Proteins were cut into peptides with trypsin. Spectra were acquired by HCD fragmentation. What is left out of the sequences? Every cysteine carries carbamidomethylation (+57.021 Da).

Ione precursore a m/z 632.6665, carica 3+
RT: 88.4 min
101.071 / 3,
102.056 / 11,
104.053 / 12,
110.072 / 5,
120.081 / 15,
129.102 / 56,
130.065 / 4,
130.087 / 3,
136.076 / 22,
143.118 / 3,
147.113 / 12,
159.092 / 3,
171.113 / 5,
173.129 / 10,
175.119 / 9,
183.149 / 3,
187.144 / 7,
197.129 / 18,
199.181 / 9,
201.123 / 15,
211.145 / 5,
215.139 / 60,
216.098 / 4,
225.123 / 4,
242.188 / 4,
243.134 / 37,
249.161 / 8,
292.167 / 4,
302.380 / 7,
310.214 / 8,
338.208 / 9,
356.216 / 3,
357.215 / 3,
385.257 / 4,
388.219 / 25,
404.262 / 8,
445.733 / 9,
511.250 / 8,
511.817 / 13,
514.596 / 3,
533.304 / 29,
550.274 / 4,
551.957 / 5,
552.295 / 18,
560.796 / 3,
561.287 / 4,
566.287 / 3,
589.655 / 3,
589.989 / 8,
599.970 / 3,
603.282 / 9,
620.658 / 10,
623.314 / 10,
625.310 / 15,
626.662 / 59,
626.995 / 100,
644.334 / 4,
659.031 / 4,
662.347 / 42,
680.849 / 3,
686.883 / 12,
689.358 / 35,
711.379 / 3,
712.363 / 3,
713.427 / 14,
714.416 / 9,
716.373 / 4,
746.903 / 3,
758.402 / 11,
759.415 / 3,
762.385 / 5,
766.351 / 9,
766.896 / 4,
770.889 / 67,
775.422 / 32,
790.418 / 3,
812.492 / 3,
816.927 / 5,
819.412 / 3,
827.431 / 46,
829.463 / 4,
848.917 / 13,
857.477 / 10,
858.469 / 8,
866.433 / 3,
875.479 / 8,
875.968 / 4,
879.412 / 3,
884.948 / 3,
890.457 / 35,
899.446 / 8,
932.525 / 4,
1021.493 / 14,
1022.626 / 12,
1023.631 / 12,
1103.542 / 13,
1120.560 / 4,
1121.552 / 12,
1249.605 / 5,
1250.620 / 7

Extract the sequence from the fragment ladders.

Precursor record: m/z 632.6665 | charge 3+ | neutral mass 1894.978 Da.

In the y series, reading runs from the C-terminus and begins at water plus a proton (19.018):
y1 147.113: +128.095 = K
y3 404.262: +257.149 = a gap that may be E + K, or R + T (this step gives no order)
y4 533.304: +129.042 = E
y5 662.347: +129.043 = E
y6 775.422: +113.075 = L/I
y7 890.457: +115.035 = D
y8 1021.493: +131.036 = M
y9 1120.560: +99.067 = V
y10 1249.605: +129.045 = E
Delta mass, final y ion to intact peptide (MH+): 646.38 = an unread stretch

b-ion series, N-terminus onward, starting at 1.007 (a proton):
b2 243.134: +242.127 = a gap that may be E + L/I, or K + N (this step gives no order)
b3 356.216: +113.082 = L/I
b(n) 875.479: +519.263 = an unread stretch
b(n) 1121.552: +246.073 = a gap that may be D + M (this step gives no order)

From b 356.216, y 1249.605 and the neutral mass: 291.17 = a gap that may be K + Y (this step gives no order)

Together the steps give {242.127}L{291.17}EVMDLEE{257.149}K, with each open stretch written as its mass. L stands for leucine or isoleucine, which have the same mass.

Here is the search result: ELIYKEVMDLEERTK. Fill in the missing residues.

242.127: EL, 242.127 by calculation
291.17: YK, 291.158 by calculation
257.149: RT, 257.149 by calculation
Calculated mass 1894.971 Da; observed 1894.978 Da.

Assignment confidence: near certain
Ions assigned: a1 (102.056), Imm-M (104.053), y1-H2O (129.102), y1-NH3 (130.087), Imm-Y (136.076), y1 (147.113), a2 (215.139), b2-H2O (225.123), b2 (243.134), int(YK) (292.167), b3-H2O (338.208), b3 (356.216), int(KEV) (357.215), y6++ (388.219), y3 (404.262), y7++ (445.733), y8++ (511.250), y4 (533.304), y13+++ (551.957), b9++ (561.287), y10++ (625.310), prec-H2O+++ (626.662), prec-NH3+++ (626.995), y5-H2O (644.334), y5 (662.347), y11-NH3++ (680.849), y11++ (689.358), b6-H2O (758.402), y12-NH3++ (762.385), y12++ (770.889), y6 (775.422), y13++ (827.431), b7-H2O (857.477), b7-NH3 (858.469), b14-H2O++ (866.433), b7 (875.479), y7 (890.457), y8 (1021.493), b9-H2O (1103.542), y9 (1120.560), b9 (1121.552), y10 (1249.605)